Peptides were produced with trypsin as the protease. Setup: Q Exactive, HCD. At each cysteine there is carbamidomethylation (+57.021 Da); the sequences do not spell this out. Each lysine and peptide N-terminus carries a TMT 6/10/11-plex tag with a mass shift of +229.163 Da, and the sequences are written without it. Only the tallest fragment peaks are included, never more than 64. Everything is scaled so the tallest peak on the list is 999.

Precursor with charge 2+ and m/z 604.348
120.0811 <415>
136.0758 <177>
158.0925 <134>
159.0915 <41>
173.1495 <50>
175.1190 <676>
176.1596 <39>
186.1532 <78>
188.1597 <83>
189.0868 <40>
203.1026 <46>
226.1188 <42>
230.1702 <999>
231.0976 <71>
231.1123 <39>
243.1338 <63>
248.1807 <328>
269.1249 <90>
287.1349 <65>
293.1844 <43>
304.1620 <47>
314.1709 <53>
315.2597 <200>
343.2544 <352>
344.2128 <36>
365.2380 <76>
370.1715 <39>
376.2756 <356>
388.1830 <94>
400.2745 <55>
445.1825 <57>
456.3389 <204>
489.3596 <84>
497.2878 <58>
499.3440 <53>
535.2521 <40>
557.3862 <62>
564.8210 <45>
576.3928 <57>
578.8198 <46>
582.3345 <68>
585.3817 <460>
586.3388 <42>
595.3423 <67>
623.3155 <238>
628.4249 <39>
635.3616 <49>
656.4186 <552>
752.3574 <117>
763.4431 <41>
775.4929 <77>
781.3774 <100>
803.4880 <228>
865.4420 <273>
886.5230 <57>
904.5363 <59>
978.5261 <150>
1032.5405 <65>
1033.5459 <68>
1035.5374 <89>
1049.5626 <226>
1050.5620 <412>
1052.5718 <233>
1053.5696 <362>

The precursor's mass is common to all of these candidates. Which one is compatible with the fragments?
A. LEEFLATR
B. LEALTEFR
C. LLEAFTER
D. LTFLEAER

C: LLEAFTER. Counting the matched b and y ions gives 3 for A, 5 for B, 11 for C and 5 for D.

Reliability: very high
Matched peaks:
- 175.1190: y1
- 304.1620: y2
- 623.3155: y5
- 752.3574: y6
- 865.4420: y7
- 343.2544: b1
- 456.3389: b2
- 585.3817: b3
- 656.4186: b4
- 803.4880: b5
- 904.5363: b6
- 158.0925: y1-NH3
- 287.1349: y2-NH3
- 388.1830: y3-NH3
- 535.2521: y4-NH3
- 886.5230: b6-H2O
- 315.2597: a1
- 557.3862: a3
- 628.4249: a4
- 775.4929: a5
- 595.3423: precursor-H2O 2+
- 203.1026: internal TE-CO
- 231.0976: internal TE
- 243.1338: internal LE
- 314.1709: internal LEA
- 120.0811: imm. F
- 230.1702: intact tag